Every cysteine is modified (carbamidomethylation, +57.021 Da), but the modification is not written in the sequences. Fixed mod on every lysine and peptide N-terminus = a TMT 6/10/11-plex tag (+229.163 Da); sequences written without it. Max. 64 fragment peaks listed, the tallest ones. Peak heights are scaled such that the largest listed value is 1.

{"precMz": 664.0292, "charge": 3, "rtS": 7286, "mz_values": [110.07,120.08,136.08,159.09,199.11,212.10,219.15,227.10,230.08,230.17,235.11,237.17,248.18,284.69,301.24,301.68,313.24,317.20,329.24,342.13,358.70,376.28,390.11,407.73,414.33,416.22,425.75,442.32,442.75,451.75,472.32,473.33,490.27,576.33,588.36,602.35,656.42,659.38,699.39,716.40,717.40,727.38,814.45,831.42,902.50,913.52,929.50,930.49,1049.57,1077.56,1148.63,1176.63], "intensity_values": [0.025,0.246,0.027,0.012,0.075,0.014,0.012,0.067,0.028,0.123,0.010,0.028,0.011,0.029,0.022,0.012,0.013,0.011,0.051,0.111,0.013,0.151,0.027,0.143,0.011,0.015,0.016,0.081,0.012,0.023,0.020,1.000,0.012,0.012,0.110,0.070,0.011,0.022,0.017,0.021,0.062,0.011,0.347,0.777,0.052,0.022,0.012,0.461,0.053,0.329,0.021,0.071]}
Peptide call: VLCGGDVFVPEDPK - very strong
Mods: only the fixed ones; Elemental formula: C84[13C]8H146N18[15N]2O26S; Calculated mass: 1989.0647 Da; Error: +0.5 ppm; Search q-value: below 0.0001; From protein: Aldehyde dehydrogenase domain-containing protein (ALDH9A1, A0ABI7W1L9); Position in protein: 332-345; Species: Felis catus; Neutral mass: 1989.066 Da; Order not fixed by the main ion series: none
Assignments:
m/z 473.33: y2
m/z 831.42: b6
m/z 930.49: b7
m/z 814.45: y5
m/z 1077.56: b8
m/z 120.08: immonium F
m/z 376.28: y1
m/z 407.73: y5^2
m/z 230.17: intact tag
m/z 342.13: PED internal
m/z 588.36: y3
m/z 442.32: b2
m/z 199.11: PE-28 internal
m/z 1176.63: b9
m/z 602.35: b3
m/z 227.10: PE internal
m/z 717.40: y4
m/z 1049.57: a8
m/z 902.50: a7
m/z 329.24: b1
m/z 230.08: GGD internal
m/z 237.17: y2^2
m/z 390.11: CGGD internal
m/z 913.52: y6
m/z 659.38: b4
m/z 301.24: a1
m/z 1148.63: a9
m/z 716.40: b5
m/z 699.39: y4-18
m/z 414.33: a2

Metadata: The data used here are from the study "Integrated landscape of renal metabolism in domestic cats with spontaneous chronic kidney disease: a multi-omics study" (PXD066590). Taxon: Felis catus. Recorded for this sample: material: kidney medulla. Proteolysis: trypsin. The mass spectrometer was Orbitrap Fusion Lumos.